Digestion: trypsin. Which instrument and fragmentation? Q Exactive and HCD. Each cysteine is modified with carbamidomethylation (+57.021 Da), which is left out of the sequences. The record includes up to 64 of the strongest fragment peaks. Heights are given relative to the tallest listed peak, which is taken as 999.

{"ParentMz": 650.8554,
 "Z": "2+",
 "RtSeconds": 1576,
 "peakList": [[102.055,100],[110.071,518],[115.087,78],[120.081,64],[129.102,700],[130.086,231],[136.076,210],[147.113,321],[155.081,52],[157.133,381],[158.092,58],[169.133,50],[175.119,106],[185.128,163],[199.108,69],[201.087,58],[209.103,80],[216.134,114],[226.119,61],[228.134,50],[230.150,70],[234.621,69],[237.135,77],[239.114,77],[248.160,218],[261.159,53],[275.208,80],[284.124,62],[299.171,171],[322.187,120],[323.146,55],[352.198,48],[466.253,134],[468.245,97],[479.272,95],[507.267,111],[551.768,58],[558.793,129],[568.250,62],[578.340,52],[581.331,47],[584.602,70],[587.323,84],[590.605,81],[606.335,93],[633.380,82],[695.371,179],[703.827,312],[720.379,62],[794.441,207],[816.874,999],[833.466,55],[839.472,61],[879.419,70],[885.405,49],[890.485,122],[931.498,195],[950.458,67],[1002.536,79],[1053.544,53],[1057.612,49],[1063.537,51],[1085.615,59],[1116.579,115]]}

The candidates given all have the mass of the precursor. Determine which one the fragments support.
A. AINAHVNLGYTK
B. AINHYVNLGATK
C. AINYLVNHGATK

A = AINAHVNLGYTK. b and y ions matched in the spectrum: 19 for A, 8 for B and 9 for C.

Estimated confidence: 0.99
Matched peaks: 129.102 y1-H2O | 110.071 immonium H | 157.133 a2 | 147.113 y1 | 130.086 y1-NH3 | 248.160 y2 | 136.076 immonium Y | 794.441 y7 | 931.498 y8 | 695.371 y6 | 299.171 b3 | 185.128 b2 | 466.253 y8++ | 558.793 y10++ | 890.485 b9 | 1116.579 y10 | 507.267 b5 | 468.245 y4 | 479.272 a5 | 606.335 b6 | 209.103 int AH | 1002.536 y9 | 237.135 int HV | 230.150 y2-H2O | 720.379 b7 | 323.146 int NAH | 833.466 b8 | 1053.544 b10 | 578.340 a6 | 228.134 int IN | 352.198 b4-H2O | 581.331 y5